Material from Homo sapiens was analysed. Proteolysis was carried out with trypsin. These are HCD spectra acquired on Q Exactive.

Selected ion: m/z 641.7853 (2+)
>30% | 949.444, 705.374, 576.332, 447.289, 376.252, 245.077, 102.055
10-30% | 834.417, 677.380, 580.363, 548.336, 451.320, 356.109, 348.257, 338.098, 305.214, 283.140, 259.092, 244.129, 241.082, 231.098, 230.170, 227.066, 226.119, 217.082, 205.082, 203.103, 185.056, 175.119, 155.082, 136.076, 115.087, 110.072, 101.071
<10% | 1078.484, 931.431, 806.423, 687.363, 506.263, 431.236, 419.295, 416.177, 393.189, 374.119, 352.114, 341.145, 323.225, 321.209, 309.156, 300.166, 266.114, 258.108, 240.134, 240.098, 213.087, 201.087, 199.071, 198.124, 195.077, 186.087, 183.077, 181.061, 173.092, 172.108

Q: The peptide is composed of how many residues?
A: It has 9 residues.

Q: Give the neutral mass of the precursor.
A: The expression (m/z − 1.00728) × 2 evaluates to 1281.556 Da.

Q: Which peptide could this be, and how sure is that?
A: (+304.21)-AAEEEDEAD
Certainty: 99%

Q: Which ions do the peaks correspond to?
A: 205.082: y2; 376.252: b1; 447.289: b2; 576.332: b3; 705.374: b4; 834.417: b5; 949.444: b6; 1078.484: b7; 687.363: b4-H2O; 931.431: b6-H2O; 348.257: a1; 419.295: a2; 548.336: a3; 677.380: a4; 806.423: a5; 356.109: int EED-H2O; 374.119: int EED; 102.055: imm. E; 305.214: whole tag

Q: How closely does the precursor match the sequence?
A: From the calculated m/z, 641.7839, an error of +2.1 ppm follows.

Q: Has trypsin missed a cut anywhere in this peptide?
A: There are none.

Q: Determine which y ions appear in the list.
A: y2.